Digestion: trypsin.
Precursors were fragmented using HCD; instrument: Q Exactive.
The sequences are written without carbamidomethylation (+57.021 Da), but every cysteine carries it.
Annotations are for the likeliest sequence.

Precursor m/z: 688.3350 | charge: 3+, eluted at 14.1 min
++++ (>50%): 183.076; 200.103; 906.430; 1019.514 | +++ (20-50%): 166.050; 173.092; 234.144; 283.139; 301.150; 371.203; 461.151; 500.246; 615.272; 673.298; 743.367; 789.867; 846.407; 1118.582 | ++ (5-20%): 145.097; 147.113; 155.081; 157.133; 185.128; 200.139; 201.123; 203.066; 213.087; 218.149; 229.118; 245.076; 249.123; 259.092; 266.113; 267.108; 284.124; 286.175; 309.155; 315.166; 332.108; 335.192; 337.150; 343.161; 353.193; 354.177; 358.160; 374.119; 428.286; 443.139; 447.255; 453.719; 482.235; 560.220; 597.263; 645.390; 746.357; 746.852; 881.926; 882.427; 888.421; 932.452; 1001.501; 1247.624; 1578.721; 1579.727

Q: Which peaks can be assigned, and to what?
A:
145.097 internal TA-CO
147.113 y1
155.081 internal TA-H2O
157.133 internal AL-CO
173.092 internal TA
183.076 b2-NH3
185.128 internal AL
200.103 b2
201.123 internal LS
203.066 internal SD
229.118 internal EV
234.144 y2
245.076 internal DE
259.092 internal EE
267.108 internal EH
283.139 b3-H2O
284.124 b3-NH3
286.175 internal TAL
301.150 b3
332.108 internal SDE
353.193 y3-H2O
354.177 b4-H2O
358.160 internal EEV
371.203 y3
374.119 internal DEE
453.719 y7^2+
461.151 internal SDEE
482.235 y4-H2O
500.246 y4
597.263 y5-H2O
615.272 y5
743.367 y6
746.357 y12^2+
746.852 y12^2+ 13C
789.867 y13^2+
846.407 y14^2+
881.926 y15^2+
882.427 y15^2+ 13C
888.421 y7-H2O
906.430 y7
932.452 y16^2+
1001.501 y8-H2O
1019.514 y8
1118.582 y9
1247.624 y10
1578.721 y13
1579.727 y13 13C

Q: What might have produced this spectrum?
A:
1. AQTALSDEEVIYKDEHSK	99%

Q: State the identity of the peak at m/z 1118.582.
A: m/z 1118.582, ion y9, the last 9 residues (VIYKDEHSK), charge 1+.

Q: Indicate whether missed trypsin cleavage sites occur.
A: Missed cleavages: 1; C-terminal to K13.